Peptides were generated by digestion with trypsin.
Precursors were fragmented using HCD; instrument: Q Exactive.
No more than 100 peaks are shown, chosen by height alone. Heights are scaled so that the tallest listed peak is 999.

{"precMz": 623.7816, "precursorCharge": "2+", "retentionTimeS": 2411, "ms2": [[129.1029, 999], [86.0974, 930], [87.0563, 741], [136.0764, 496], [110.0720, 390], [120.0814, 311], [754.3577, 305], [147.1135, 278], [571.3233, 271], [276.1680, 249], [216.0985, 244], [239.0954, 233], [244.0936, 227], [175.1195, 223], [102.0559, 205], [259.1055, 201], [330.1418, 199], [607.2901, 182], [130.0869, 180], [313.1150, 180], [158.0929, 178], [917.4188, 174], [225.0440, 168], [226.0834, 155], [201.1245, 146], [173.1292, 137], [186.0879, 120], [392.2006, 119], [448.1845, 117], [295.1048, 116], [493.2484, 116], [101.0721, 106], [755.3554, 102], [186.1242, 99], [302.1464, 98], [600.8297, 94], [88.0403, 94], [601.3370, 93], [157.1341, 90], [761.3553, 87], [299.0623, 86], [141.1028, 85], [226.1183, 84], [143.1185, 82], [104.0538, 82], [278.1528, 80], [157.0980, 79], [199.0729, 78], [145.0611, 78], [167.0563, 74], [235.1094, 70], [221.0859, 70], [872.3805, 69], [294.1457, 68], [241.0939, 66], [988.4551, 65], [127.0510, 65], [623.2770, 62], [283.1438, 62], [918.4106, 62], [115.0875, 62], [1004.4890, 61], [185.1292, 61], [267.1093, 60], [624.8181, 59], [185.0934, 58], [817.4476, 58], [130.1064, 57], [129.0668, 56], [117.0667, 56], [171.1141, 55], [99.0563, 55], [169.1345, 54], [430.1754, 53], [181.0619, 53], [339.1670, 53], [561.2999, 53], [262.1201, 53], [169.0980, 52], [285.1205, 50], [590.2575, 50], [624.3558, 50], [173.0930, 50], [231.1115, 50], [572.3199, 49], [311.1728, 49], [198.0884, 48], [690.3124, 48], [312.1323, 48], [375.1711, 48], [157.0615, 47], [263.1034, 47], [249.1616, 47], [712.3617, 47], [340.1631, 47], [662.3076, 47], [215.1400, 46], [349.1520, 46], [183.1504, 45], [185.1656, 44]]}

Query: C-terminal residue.
K = lysine.

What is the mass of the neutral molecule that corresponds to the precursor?
It comes to 1245.549 Da, via (m/z − 1.00728) × 2.

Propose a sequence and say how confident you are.
GSNAYFNTNMK, probability 99%

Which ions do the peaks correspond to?
* 129.1029 = y(1)-H2O
* 87.0563 = imm N
* 136.0764 = imm Y
* 120.0814 = imm F
* 754.3577 = y(6)
* 147.1135 = y(1)
* 259.1055 = b(3)
* 330.1418 = b(4)
* 607.2901 = y(5)
* 130.0869 = y(1)-NH3
* 313.1150 = b(4)-NH3
* 917.4188 = y(7)
* 392.2006 = y(3)
* 493.2484 = y(4)
* 755.3554 = y(6) M+1
* 302.1464 = a(4)
* 104.0538 = imm M
* 278.1528 = y(2)
* 145.0611 = b(2)
* 241.0939 = b(3)-H2O
* 988.4551 = y(8)
* 127.0510 = b(2)-H2O
* 130.1064 = y(1)-H2O M+1
* 117.0667 = a(2)
* 590.2575 = y(5)-NH3
* 231.1115 = a(3)
* 312.1323 = b(4)-H2O
* 375.1711 = y(3)-NH3
* 349.1520 = internal NAY

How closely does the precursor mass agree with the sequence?
The mass error is +3.1 ppm, as the calculated m/z is 623.7797.

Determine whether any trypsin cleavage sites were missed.
There are none.

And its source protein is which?
Uncharacterized protein (KsCSTR_31080, Q1Q532, Kuenenia stuttgartiensis), residues 197 to 207 (other genes whose proteins hold it: 1).

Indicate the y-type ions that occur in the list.
y1, y2, y3, y4, y5, y6, y7 and y8.